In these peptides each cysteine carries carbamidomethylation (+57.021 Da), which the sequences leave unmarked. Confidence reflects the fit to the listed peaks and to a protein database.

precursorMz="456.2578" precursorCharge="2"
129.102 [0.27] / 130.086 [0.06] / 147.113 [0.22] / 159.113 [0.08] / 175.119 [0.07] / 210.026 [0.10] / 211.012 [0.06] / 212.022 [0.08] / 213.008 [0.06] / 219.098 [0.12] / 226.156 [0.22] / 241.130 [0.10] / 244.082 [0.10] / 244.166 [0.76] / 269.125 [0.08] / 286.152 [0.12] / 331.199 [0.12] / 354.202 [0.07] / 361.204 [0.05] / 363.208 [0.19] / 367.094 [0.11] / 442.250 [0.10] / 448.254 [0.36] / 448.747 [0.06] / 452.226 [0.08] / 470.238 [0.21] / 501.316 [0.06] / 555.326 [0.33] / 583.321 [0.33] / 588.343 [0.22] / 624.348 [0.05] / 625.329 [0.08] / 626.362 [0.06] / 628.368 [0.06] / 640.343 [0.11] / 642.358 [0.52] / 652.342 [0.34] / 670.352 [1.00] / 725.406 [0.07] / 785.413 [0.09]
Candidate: SVHSVINR (highly likely)
Mods: none; Calculated monoisotopic mass: 910.4985 Da; Precursor mass error: +2.8 ppm; Matched intensity: 11%; Source protein: Polypeptide N-acetylgalactosaminyltransferase 5 (GALNT5, Q7Z7M9); Location: 515-522; Observed mass: 910.501 Da; Residues whose order the peaks leave open: S1-V2, V5-N7
Fragment assignments:
129.102 [0.27] = unknown / 130.086 [0.06] = unknown / 147.113 [0.22] = unknown / 159.113 [0.08] = a2 / 175.119 [0.07] = y1 / 210.026 [0.10] = unknown / 211.012 [0.06] = unknown / 212.022 [0.08] = unknown / 213.008 [0.06] = unknown / 219.098 [0.12] = unknown / 226.156 [0.22] = unknown / 241.130 [0.10] = unknown / 244.082 [0.10] = unknown / 244.166 [0.76] = unknown / 269.125 [0.08] = unknown / 286.152 [0.12] = unknown / 331.199 [0.12] = unknown / 354.202 [0.07] = y6-H2O++ / 361.204 [0.05] = unknown / 363.208 [0.19] = y6++ / 367.094 [0.11] = unknown / 442.250 [0.10] = unknown / 448.254 [0.36] = unknown / 448.747 [0.06] = unknown / 452.226 [0.08] = unknown / 470.238 [0.21] = unknown / 501.316 [0.06] = y4 / 555.326 [0.33] = unknown / 583.321 [0.33] = unknown / 588.343 [0.22] = y5 / 624.348 [0.05] = unknown / 625.329 [0.08] = unknown / 626.362 [0.06] = unknown / 628.368 [0.06] = unknown / 640.343 [0.11] = unknown / 642.358 [0.52] = unknown / 652.342 [0.34] = unknown / 670.352 [1.00] = unknown / 725.406 [0.07] = y6 / 785.413 [0.09] = unknown

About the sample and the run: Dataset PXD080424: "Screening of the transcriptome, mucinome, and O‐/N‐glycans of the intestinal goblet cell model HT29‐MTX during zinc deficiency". The sample was taken from Homo sapiens. The proteins had been digested by trypsin. Recorded with HCD fragmentation (instrument: Orbitrap Eclipse).